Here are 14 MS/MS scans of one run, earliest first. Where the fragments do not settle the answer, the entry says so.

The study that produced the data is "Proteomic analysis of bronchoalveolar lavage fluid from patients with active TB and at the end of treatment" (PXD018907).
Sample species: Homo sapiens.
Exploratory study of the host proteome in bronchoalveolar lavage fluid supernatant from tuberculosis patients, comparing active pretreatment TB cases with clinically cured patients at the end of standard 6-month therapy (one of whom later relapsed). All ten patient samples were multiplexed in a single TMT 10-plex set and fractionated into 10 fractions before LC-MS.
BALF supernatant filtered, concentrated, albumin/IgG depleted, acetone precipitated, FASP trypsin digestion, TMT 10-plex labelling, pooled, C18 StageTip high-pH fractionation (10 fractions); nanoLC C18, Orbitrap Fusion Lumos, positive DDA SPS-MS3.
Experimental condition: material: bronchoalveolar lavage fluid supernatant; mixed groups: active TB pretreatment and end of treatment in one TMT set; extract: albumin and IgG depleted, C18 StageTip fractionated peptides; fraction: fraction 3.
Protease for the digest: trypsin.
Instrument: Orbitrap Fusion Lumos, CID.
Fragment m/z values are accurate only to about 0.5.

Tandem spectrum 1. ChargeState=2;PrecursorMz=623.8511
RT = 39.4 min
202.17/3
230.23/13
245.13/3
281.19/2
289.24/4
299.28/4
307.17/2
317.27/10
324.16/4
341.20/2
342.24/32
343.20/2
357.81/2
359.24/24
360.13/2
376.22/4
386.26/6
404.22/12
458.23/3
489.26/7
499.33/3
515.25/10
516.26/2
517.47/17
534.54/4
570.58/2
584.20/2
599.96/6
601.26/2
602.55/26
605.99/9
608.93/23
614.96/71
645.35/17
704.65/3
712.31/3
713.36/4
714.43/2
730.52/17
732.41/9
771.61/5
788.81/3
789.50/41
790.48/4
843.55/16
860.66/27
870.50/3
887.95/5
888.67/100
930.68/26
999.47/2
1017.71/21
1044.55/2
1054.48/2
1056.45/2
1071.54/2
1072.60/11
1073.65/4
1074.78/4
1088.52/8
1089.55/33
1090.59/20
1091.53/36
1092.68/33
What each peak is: y3 +PSR 359.24 | y4 +V 458.23 | y6 +SG 602.55 | y9 +QSI 930.68 | b1 +(+229.16)-S 317.27 | b4 +QSI 645.35 | b5 +S 732.41 | b6 +G 789.50 | b7 +V 888.67 | b9 +PS 1072.60 | y2-NH3 245.13 | y3-H2O 341.20 | y3-NH3 342.24 | b6-H2O 771.61 | b7-H2O 870.50 | b9-H2O 1054.48 | a1 289.24 | y5 or b3-NH3 515.25 | parent-H2O(2+) 614.96 | y3 isotope 360.13 | b6 isotope 790.48 | b9 isotope 1073.65
Candidates, best first:
1) (+229.16)-SQSISGVPSR (highly likely)
2) (+229.16)-SSQISGVPSR (less likely)
Molecular formula: C49[13C]4H92N15[15N]O18; Matched intensity: 52%; Neutral mass: 1245.688 Da; Cleavage: one end was not made by the enzyme; Order not fixed by the main ion series: Q2-I4, P8-S9

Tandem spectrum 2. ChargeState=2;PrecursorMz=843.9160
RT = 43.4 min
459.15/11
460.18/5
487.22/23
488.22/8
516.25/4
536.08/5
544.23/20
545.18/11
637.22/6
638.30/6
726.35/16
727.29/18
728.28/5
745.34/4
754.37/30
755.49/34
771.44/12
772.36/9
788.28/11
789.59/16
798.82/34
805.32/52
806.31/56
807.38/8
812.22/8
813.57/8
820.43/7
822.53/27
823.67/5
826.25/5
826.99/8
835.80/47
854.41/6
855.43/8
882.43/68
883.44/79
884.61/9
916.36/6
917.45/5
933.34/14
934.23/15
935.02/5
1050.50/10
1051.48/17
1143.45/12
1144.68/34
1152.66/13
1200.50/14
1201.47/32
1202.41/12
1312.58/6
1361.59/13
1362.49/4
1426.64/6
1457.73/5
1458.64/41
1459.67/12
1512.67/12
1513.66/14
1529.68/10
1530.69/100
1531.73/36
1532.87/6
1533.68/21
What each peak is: y4 536.08 | y5 +T 637.22 | y7 +PA 805.32 | y8 +Q 933.34 | y10 +PI 1143.45 | y11 +G 1200.50 | b2 +(+229.16)-PC(+57.02) 487.22 | b3 +G 544.23 | b5 +PI 754.37 | b6 +Q 882.43 | b8 +PA 1050.50 | b12 1512.67 | y7-NH3 788.28 | y8-NH3 916.36 | a2 459.15 | a3 516.25 | a5 726.35 | a6 854.41 | parent-NH3(2+) 835.80 | b2 isotope 488.22
Candidates, best first:
1) (+229.16)-PC(+57.02)GPIQPATC(+57.02)NSR (almost certain)
Molecular formula: C66[13C]4H116N21[15N]O22S2; Matched intensity: 32%; Organism: Homo sapiens; Neutral mass: 1685.817 Da; Order not fixed by the main ion series: P1-C2, P4-I5, P7-A8, C10-S12

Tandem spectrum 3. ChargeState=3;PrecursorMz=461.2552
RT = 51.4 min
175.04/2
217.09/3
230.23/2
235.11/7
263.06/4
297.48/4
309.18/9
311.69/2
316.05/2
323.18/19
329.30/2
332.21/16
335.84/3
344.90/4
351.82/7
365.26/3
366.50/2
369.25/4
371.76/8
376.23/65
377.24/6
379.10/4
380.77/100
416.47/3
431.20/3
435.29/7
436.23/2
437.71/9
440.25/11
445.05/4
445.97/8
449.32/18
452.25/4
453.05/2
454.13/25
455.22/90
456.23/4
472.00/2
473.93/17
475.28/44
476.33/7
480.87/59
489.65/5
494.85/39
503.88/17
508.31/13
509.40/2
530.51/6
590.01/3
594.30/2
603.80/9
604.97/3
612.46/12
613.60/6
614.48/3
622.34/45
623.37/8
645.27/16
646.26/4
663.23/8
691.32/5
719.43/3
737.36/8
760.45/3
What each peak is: y1 +K(+229.16) 376.23 | y2 +V 475.28 | y3 +F 622.34 | y4 +N(+0.98) 737.36 | y4(2+) 369.25 | y5(2+) +H 437.71 | b2 +(+229.16)-YD 508.31 | b3 +H 645.27 | b3(2+) 323.18 | b4 +N(+0.98) 760.45 | b4(2+) 380.77 | b5(2+) +F 454.13 | b6(2+) +V 503.88 | a1 365.26 | parent-H2O(3+) 455.22 | y1 isotope 377.24 | y2 isotope 476.33 | b2 isotope 509.40 | y3 isotope 623.37 | b3 isotope 646.26
Candidates, best first:
1) (+229.16)-YDHN(+0.98)FVK(+229.16) (almost certain)
Molecular formula: C59[13C]8H98N12[15N]2O17; Matched intensity: 60%; Organism: Homo sapiens; Neutral mass: 1380.744 Da; Order not fixed by the main ion series: Y1-D2

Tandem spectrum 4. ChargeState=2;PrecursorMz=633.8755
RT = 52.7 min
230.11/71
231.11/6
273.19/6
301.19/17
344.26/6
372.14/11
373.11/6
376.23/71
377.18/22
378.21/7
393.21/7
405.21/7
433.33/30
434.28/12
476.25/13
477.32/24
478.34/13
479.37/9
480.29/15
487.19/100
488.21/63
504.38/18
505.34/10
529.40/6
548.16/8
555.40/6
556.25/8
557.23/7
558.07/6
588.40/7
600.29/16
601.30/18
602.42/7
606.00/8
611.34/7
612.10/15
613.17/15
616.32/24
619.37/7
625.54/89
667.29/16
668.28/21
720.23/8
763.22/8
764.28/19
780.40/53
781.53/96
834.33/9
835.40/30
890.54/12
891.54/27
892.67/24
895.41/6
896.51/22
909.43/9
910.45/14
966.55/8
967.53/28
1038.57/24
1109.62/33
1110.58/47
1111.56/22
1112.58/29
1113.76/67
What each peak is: y1 +K(+229.16) 376.23 | y2 +Q 504.38 | y3 +Y 667.29 | y4 +L 780.40 | y5 +D 895.41 | y6 +A 966.55 | b1 +(+229.16)-A 301.19 | b2 +A 372.14 | b3 +D 487.19 | b4 +L 600.29 | b6 +YQ 891.54 | a1 273.19 | a2 344.26 | y1 isotope 377.18
Candidates, best first:
1) (+229.16)-AADLYQK(+229.16) (almost certain)
Molecular formula: C52[13C]8H97N11[15N]2O16; Matched intensity: 26%; Organism: Homo sapiens; Neutral mass: 1265.736 Da; Cleavage: one end was not made by the enzyme; Order not fixed by the main ion series: none

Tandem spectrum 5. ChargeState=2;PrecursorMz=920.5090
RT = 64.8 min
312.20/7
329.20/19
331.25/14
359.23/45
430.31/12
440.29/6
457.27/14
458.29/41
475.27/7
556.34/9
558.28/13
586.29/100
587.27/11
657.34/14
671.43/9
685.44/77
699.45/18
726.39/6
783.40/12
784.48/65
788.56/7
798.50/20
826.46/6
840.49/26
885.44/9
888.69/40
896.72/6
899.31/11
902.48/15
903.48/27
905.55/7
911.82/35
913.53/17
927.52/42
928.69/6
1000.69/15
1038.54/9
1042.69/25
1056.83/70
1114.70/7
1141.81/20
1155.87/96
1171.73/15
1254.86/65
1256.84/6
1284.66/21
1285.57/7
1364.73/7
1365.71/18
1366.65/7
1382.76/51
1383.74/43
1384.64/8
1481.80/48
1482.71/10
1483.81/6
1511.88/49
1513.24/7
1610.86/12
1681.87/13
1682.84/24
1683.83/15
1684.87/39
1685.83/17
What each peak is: y3 +PGR 329.20 | y4 +Q 457.27 | y5 +V 556.34 | y9 826.46 | y10 +S 913.53 | y11 +Q(+0.98) 1042.69 | y13 +LV 1254.86 | y14 +Q 1382.76 | y15 +V 1481.80 | b1 +(+229.16)-Q(+0.98) 359.23 | b2 +V 458.29 | b3 +Q 586.29 | b4 +L 699.45 | b5 +V 798.50 | b6 +Q(+0.98) 927.52 | b11 1284.66 | b13 +VQ 1511.88 | y3-NH3 312.20 | y14-H2O 1364.73 | a1 331.25 | a2 430.31 | a3 558.28 | a4 671.43 | a11 1256.84 | y14-NH3 or b12-H2O 1365.71 | parent-H2O(2+) 911.82 | b3 isotope 587.27 | b6 isotope 928.69 | b11 isotope 1285.57 | y15 isotope 1482.71
Candidates, best first:
1) (+229.16)-Q(+0.98)VQLVQ(+0.98)SGGGVVQPGR (almost certain)
Molecular formula: C76[13C]4H135N22[15N]O26; Matched intensity: 50%; Organism: Homo sapiens; Neutral mass: 1839.003 Da; Order not fixed by the main ion series: G8-V11, P14-R16

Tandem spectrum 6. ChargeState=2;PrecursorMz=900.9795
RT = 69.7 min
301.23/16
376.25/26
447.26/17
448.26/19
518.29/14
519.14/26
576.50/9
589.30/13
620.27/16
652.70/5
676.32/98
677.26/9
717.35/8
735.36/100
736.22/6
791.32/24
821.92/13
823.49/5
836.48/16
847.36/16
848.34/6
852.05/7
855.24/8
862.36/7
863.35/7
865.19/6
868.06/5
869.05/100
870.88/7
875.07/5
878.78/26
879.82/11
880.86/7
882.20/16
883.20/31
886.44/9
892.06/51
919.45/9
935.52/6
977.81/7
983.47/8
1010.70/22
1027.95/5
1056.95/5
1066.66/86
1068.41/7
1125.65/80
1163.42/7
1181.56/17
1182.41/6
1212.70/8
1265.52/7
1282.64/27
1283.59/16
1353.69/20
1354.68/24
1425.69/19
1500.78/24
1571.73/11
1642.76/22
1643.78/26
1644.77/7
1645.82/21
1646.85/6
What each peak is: y1 +K(+229.16) 376.25 | y2 +A 447.26 | y3 +A 518.29 | y4 +A 589.30 | y5 +S 676.32 | y6 +D 791.32 | y7 +Q 919.45 | y8 +F 1066.66 | y9 +D 1181.56 | y10 +T 1282.64 | y11 +A 1353.69 | y12 +F 1500.78 | b1 +(+229.16)-A 301.23 | b2 +F 448.26 | b4 +AT 620.27 | b5 +D 735.36 | b8 +FQD 1125.65 | b9 +S 1212.70 | b11 +AA 1354.68 | b12 +A 1425.69 | b5-H2O 717.35 | parent-H2O(2+) 892.06 | y5 isotope 677.26 | b5 isotope 736.22 | y9 isotope 1182.41
Candidates, best first:
1) (+229.16)-AFATDFQDSAAAK(+229.16) (almost certain)
Molecular formula: C75[13C]8H127N17[15N]2O25; Matched intensity: 58%; Organism: Homo sapiens; Neutral mass: 1799.944 Da; Cleavage: one end was not made by the enzyme; Order not fixed by the main ion series: none

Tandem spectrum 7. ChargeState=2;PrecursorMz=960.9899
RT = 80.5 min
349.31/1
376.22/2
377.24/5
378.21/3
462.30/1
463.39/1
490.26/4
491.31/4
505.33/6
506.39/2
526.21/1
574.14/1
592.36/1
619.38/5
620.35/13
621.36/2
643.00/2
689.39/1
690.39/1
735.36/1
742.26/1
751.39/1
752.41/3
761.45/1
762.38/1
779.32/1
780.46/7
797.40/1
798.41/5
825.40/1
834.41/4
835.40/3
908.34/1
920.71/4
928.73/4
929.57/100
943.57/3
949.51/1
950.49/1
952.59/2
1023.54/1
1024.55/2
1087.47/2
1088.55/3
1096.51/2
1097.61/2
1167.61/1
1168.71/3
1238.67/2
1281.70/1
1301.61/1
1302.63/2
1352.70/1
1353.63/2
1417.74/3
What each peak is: y2 +EK(+229.16) 505.33 | y3 +D 620.35 | y5 +VN(+0.98) 834.41 | b8-H2O 1168.71 | y2 isotope 506.39 | y3 isotope 621.36
Candidates, best first:
1) (+229.16)-TYM(+15.99)LAFDVN(+0.98)DEK(+229.16) (highly likely)
Molecular formula: C80[13C]8H135N15[15N]2O28S; Matched intensity: 13%; Organism: Homo sapiens; Neutral mass: 1919.965 Da; Order not fixed by the main ion series: T1-D7, V8-N9, E11-K12

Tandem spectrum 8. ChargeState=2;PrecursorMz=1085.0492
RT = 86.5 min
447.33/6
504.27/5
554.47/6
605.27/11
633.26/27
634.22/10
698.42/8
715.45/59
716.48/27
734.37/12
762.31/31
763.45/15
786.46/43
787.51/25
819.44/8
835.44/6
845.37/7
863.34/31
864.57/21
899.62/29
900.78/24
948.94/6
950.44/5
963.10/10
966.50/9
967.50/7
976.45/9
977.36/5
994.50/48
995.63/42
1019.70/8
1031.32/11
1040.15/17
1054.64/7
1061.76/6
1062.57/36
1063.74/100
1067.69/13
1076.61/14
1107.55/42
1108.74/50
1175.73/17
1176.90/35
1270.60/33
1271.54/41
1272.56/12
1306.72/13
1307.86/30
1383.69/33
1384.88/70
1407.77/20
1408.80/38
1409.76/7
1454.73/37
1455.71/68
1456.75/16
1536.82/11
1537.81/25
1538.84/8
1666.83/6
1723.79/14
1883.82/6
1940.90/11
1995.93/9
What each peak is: y7 715.45 | y8 +A 786.46 | y9 +L 899.62 | y10 +Y 1062.57 | y11 +I 1175.73 | y12 +M 1306.72 | y13 +T 1407.77 | y14 +Q(+0.98) 1536.82 | b2 +(+229.16)-GC(+57.02) 447.33 | b3 +G 504.27 | b4 +E 633.26 | b5 +Q(+0.98) 762.31 | b6 +T 863.34 | b7 +M 994.50 | b8 +I 1107.55 | b9 +Y 1270.60 | b10 +L 1383.69 | b11 +A 1454.73 | y7-NH3 698.42 | b6-H2O 845.37 | b7-H2O 976.45 | a4 605.27 | a5 734.37 | a6 835.44 | a7 966.50 | b4 isotope 634.22 | y7 isotope 716.48 | b5 isotope 763.45 | y8 isotope 787.51
Candidates, best first:
1) (+229.16)-GC(+57.02)GEQ(+0.98)TMIYLAPTLAASR (almost certain)
Molecular formula: C90[13C]4H154N23[15N]O30S2; Matched intensity: 47%; Neutral mass: 2168.084 Da; Order not fixed by the main ion series: G1-C2, P12-R18

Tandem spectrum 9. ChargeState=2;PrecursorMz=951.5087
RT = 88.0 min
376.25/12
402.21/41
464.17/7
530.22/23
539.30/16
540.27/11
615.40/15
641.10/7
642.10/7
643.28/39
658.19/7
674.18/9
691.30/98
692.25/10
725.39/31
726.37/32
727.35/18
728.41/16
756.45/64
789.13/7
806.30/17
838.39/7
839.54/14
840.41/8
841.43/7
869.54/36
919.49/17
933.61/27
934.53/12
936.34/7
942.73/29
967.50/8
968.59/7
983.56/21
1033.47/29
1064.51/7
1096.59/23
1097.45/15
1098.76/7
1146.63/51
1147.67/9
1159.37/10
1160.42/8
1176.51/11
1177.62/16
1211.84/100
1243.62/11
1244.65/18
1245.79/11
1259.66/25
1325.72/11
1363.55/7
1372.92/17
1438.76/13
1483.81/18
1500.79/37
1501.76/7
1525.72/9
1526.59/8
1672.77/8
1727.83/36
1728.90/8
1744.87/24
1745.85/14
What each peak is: y4 464.17 | y6 +NI 691.30 | y7 +N(+0.98) 806.30 | y8 +L 919.49 | y9 +N 1033.47 | y10 +L 1146.63 | y11 +I 1259.66 | y12 +L 1372.92 | y13 +Q 1500.79 | b2 +(+229.16)-GD 402.21 | b3 +Q 530.22 | b4 +L 643.28 | b5 +I 756.45 | b6 +L 869.54 | b7 +N 983.56 | b8 +L 1096.59 | b9 +N(+0.98) 1211.84 | b10 +N 1325.72 | b11 +I 1438.76 | b12 +S 1525.72 | b14 +SD 1727.83 | y6-NH3 674.18 | y7-NH3 789.13 | y13-NH3 1483.81 | a4 615.40 | parent-H2O(2+) 942.73 | y6 isotope 692.25 | b8 isotope 1097.45 | y10 isotope 1147.67 | y13 isotope 1501.76 | b12 isotope 1526.59 | b14 isotope 1728.90
Candidates, best first:
1) (+229.16)-GDQLILNLN(+0.98)NISSDR (almost certain)
Molecular formula: C77[13C]4H137N22[15N]O29; Matched intensity: 68%; Organism: Homo sapiens; Neutral mass: 1901.003 Da; Order not fixed by the main ion series: G1-D2, S13-D14

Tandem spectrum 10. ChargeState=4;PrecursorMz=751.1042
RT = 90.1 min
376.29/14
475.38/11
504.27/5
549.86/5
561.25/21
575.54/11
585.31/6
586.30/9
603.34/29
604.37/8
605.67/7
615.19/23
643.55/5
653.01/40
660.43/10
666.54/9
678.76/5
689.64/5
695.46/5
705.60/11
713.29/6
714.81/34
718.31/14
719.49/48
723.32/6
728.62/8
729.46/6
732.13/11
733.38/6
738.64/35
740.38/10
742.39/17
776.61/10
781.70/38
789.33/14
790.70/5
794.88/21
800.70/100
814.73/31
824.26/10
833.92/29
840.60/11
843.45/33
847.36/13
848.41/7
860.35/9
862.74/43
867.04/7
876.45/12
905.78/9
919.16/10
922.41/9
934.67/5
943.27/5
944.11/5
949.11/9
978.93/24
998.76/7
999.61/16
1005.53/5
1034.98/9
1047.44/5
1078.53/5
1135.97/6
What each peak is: nothing assigned
Candidates, best first: unassigned
Neutral mass: 3000.388 Da

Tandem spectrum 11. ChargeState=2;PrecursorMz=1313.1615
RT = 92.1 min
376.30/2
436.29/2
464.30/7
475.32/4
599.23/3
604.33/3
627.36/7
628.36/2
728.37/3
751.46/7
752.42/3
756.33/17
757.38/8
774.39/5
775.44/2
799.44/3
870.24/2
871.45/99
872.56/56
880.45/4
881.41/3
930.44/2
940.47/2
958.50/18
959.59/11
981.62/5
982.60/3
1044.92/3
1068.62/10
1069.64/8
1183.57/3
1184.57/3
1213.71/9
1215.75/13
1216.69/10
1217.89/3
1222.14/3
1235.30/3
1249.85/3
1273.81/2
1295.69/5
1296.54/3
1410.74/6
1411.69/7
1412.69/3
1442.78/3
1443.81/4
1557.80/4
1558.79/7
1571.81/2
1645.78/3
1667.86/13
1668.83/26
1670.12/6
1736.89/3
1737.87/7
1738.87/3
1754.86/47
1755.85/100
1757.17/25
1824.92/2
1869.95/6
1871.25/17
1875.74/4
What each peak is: y1 +K(+229.16) 376.30 | y2 +V 475.32 | y3 +E 604.33 | y4 +F 751.46 | y5 +E 880.45 | y6 +T 981.62 | y7 +S 1068.62 | y8 +F 1215.75 | y10 +QV 1442.78 | y12 +PQ 1667.86 | y13 +S 1754.86 | y14 +N(+0.98) 1869.95 | b2 +(+229.16)-AY 464.30 | b3 +Y 627.36 | b4 +E 756.33 | b5 +N(+0.98) 871.45 | b6 +S 958.50 | b8 +PQ 1183.57 | b10 +QV 1410.74 | b11 +F 1557.80 | y13-H2O 1736.89 | y13-NH3 1737.87 | b6-H2O 940.47 | a2 436.29 | a4 728.37 | a6 930.44 | b3 isotope 628.36 | y4 isotope 752.42 | b4 isotope 757.38 | b5 isotope 872.56 | b6 isotope 959.59 | y6 isotope 982.60 | b8 isotope 1184.57 | y8 isotope 1216.69 | b10 isotope 1411.69 | y13-NH3 isotope 1738.87
Candidates, best first:
1) (+229.16)-AYYEN(+0.98)SPQQVFSTEFEVK(+229.16) (almost certain)
Molecular formula: C115[13C]8H179N23[15N]2O38; Matched intensity: 61%; Organism: Homo sapiens; Neutral mass: 2624.308 Da; Order not fixed by the main ion series: A1-Y2, P7-Q8, Q9-V10

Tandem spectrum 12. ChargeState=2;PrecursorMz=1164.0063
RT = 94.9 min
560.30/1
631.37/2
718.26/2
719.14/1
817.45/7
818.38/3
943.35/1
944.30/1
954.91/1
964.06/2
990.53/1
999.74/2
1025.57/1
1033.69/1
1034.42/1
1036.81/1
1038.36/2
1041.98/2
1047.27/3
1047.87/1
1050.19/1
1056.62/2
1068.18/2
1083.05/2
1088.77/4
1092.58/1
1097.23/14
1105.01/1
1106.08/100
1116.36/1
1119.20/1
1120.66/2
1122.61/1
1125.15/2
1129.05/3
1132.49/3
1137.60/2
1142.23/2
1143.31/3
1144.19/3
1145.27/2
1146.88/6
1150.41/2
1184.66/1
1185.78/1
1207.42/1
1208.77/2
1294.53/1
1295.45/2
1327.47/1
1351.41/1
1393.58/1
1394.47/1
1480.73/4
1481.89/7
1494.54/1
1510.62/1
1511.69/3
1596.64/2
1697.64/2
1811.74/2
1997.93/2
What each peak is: b6 817.45 | b11 1480.73 | b6 isotope 818.38
Candidates, best first:
1) (+229.16)-GSWGTVC(+57.02)DDSWDTNDANVV (highly likely)
Molecular formula: C95[13C]4H144N25[15N]O37S; Matched intensity: 5%; Organism: Homo sapiens; Neutral mass: 2325.998 Da; Cleavage: one end was not made by the enzyme; Order not fixed by the main ion series: G1-V6, C7-W11, D12-V19

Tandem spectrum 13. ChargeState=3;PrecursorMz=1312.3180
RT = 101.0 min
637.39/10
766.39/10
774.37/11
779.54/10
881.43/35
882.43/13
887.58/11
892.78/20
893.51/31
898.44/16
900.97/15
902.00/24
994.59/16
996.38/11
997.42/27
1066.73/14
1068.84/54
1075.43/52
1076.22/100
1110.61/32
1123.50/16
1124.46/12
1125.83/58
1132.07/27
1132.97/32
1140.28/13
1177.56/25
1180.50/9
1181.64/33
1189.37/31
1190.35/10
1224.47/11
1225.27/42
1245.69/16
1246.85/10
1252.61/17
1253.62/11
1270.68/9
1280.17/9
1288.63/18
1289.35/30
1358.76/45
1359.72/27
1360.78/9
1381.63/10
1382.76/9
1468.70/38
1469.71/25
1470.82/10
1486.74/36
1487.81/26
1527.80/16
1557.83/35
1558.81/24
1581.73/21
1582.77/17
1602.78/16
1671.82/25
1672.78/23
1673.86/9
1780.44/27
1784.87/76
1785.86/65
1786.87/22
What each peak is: y3 +NFK(+229.16) 637.39 | y4 +E 766.39 | y5 +D 881.43 | y6 +I 994.59 | y7 +E 1123.50 | y8 +E 1252.61 | y9 +E 1381.63 | y10 +S 1468.70 | y11 +L 1581.73 | y16(2+) 1075.43 | y17(2+) +L 1132.07 | y18(2+) +N(+0.98) 1189.37 | y19(2+) +A 1225.27 | y20(2+) +Q 1289.35 | b6 774.37 | b7 +L 887.58 | b10 +DDQ 1245.69 | b11 +I 1358.76 | b12 +Q 1486.74 | b13 +A 1557.83 | b15(2+) +N(+0.98)L 893.51 | b20(2+) 1177.56 | b26(2+) 1527.80 | b30(2+) 1780.44 | y20-H2O(2+) 1280.17 | y5 isotope 882.43 | y7 isotope 1124.46 | b10 isotope 1246.85 | y8 isotope 1253.62 | b11 isotope 1359.72 | y9 isotope 1382.76 | b12 isotope 1487.81 | b13 isotope 1558.81 | y11 isotope 1582.77
Candidates, best first:
1) (+229.16)-SAGTVELDDQIQAN(+0.98)LPDEQVLSEEEIDENFK(+229.16) (about even)
2) (+229.16)-SAGTVELDDQ(+0.98)IQANLPDEQVLSEEEIDENFK(+229.16) (less likely)
3) (+229.16)-SAGTVELDDQIQ(+0.98)ANLPDEQVLSEEEIDENFK(+229.16) (less likely)
Organism: Homo sapiens; Neutral mass: 3933.932 Da

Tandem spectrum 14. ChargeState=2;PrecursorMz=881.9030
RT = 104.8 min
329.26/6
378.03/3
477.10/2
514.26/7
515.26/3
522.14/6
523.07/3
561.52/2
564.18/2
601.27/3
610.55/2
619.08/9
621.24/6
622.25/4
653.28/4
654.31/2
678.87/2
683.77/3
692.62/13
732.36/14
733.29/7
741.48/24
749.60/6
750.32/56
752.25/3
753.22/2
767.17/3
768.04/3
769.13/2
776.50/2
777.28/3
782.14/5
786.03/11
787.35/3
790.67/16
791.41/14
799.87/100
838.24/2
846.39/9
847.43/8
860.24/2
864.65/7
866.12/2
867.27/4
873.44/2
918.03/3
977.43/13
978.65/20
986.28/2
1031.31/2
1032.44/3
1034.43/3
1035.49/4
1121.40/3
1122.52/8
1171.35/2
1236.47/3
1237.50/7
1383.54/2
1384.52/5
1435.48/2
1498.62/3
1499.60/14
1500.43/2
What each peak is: y9 1031.31 | b1 +(+229.16)-V 329.26 | b3 +GQ 514.26 | b4 +S 601.27 | b5 +M 732.36 | b6 +N 846.39 | b7 +M 977.43 | b8 +G 1034.43 | b9 +S 1121.40 | b10 +D 1236.47 | b11 +F 1383.54 | b12 +D 1498.62 | b3 isotope 515.26 | b5 isotope 733.29
Candidates, best first:
1) (+229.16)-VGQSMNMGSDFDVF (highly likely)
Molecular formula: C73[13C]4H116N17[15N]O25S2; Matched intensity: 16%; Organism: Homo sapiens; Neutral mass: 1761.791 Da; Cleavage: one end was not made by the enzyme; Order not fixed by the main ion series: G2-Q3, V13-F14